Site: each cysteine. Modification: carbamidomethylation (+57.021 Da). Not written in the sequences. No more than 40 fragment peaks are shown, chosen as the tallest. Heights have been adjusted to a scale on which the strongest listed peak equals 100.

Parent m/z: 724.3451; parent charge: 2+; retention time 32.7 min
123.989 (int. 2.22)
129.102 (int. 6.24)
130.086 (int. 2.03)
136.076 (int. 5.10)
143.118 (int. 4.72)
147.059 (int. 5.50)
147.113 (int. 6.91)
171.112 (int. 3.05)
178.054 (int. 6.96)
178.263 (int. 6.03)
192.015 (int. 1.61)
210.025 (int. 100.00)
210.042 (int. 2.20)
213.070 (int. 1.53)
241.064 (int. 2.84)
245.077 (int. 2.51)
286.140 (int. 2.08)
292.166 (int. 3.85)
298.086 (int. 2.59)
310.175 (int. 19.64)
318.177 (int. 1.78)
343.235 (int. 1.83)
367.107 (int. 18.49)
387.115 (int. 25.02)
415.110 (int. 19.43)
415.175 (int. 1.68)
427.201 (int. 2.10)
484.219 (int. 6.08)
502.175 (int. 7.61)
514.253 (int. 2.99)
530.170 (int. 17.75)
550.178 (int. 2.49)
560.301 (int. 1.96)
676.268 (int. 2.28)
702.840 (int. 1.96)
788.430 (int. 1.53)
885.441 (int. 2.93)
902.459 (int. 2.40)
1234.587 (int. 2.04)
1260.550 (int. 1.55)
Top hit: AVDEMNGK[Carbamyl]ELNGK
Confidence: 0.40
Could also be: nothing close
Precursor neutral mass: 1446.676 Da
Matched peaks:
| m/z | ion |
|---|---|
| 147.113 | y1 |
| 318.177 | y3 |
| 560.301 | y5 |
| 788.430 | y7 |
| 902.459 | y8 |
| 171.112 | b2 |
| 286.140 | b3 |
| 415.175 | b4 |
| 129.102 | y1-H2O |
| 130.086 | y1-NH3 |
| 885.441 | y8-NH3 |
| 1260.550 | y11-NH3 |
| 143.118 | a2 |

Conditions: Source species: Mus musculus. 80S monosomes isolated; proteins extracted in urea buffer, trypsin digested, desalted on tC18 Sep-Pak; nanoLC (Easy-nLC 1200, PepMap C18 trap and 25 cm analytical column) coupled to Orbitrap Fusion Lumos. Digestion of the proteins employed trypsin. Acquired on Orbitrap Fusion Lumos with HCD.